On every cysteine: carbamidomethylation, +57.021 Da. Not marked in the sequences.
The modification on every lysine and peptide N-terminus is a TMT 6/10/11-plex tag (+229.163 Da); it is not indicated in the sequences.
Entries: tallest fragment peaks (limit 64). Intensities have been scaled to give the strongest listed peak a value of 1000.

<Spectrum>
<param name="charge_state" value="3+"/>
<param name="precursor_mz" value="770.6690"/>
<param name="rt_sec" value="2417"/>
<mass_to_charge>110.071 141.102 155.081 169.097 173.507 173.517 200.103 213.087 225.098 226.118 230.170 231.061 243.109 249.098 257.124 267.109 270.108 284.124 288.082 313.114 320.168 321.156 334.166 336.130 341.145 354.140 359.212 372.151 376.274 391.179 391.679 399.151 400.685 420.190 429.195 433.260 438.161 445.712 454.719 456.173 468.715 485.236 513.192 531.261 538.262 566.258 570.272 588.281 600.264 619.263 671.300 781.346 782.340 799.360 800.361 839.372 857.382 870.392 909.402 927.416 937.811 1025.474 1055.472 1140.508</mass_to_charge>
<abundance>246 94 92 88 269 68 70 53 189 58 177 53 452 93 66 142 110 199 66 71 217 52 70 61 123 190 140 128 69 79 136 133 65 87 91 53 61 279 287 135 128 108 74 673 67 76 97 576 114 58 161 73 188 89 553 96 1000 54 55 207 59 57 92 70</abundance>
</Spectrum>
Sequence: EGDGPDGPADDGAGAQADLEHS
Assignment confidence: confident, 99%
Modifications: only the fixed ones; Elemental formula: C90[13C]4H141N26[15N]O41; Theoretical neutral mass: 2308.9883 Da; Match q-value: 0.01; Source protein: Pro-opiomelanocortin (POMC, P01189); Position in protein: 187-208; Taxon: Homo sapiens; Measured neutral mass: 2308.985 Da; Termini: one end was not made by the enzyme; Order not shown by the fragments: G2-D3, P5-D6, P8-A9, G12-A13, H21-S22
Peak assignments:
imm. H	110.071
PA-CO internal	141.102
GP internal	155.081
PA internal	169.097
AQ internal	200.103
PD internal	213.087
y2-H2O	225.098
GPA internal	226.118
intact tag	230.170
DD internal	231.061
y2	243.109
EH-H2O internal	249.098
GAQ internal	257.124
EH internal	267.109
DGP internal	270.108
PAD internal	284.124
DDG internal	288.082
DGPA internal	341.145
y3-H2O	354.140
b1	359.212
y3	372.151
y7-H2O++	391.179
PADD internal	399.151
ADLE internal	429.195
PADDG internal	456.173
y4	485.236
b3	531.261
b4-H2O	570.272
b4	588.281
y5	600.264
y6	671.300
y7-H2O	781.346
y7	799.360
b6	800.361
b7-H2O	839.372
b7	857.382
y8	870.392
y9-H2O	909.402
y9	927.416
b9	1025.474
y11	1055.472
b10	1140.508

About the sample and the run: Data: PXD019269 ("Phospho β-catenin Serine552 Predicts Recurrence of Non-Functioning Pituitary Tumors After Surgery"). The sample was prepared from Homo sapiens. Sample conditions: material: pituitary tumour tissue; clinical group: non-functioning pituitary tumour; extract: TiO2 phosphopeptide enrichment; tmt channels: non-invasive/non-recurrent (126), invasive (127, 129), recurrent (130); fraction: bRPLC fraction 4. Protease for the digest: trypsin. For these measurements the instrument was LTQ Orbitrap and fragmentation was done by HCD.